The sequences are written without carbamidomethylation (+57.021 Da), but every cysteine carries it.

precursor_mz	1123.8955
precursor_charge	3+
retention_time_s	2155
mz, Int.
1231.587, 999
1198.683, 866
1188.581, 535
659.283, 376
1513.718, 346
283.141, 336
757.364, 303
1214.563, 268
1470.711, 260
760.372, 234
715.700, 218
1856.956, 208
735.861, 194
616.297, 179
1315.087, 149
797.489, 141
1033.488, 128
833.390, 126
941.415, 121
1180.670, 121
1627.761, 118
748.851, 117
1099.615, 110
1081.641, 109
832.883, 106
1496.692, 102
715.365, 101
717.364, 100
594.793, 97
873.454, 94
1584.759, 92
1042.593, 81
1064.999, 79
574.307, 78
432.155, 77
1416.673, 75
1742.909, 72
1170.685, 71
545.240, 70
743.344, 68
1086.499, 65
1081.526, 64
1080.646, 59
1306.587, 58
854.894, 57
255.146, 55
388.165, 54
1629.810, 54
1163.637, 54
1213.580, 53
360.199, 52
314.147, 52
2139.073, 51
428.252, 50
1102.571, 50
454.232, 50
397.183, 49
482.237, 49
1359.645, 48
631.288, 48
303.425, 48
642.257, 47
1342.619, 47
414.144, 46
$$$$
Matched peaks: y10 1231.587, b12 1198.683, internal-PSSCIN 659.283, y13 1513.718, internal-PGQ 283.141, y13^2 757.364, y10-17 1214.563, y6 760.372, b18 1856.956, y10^2 616.297, b7 797.489, y8 1033.488, b12-18 1180.670, y14 1627.761, y13-17^2 748.851, b11 1099.615, y13-17 1496.692, y7 873.454, b10 1042.593, y4 574.307, internal-PSSC 432.155, y12 1416.673, b17 1742.909, a12 1170.685, internal-PSSCI 545.240, y6-17 743.344, y19^2 1086.499, internal-CIN 388.165, y10-18 1213.580, b21 2139.073, internal-LNTV 428.252, internal-NPGQ 397.183, y11 1359.645, y11-17 1342.619
Possible peptides:
- KQLLNTVSGTGVPSSCINPGQPTCLGENNK[Carbamyl]R [40%]
- something else [60%]
Neutral mass: 3368.665 Da

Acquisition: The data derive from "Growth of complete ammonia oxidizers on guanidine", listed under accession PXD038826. The sample analysed here came from Candidatus Nitrospira inopinata. Proteins were cut into peptides with trypsin. Spectra were recorded on Q Exactive HF using HCD fragmentation.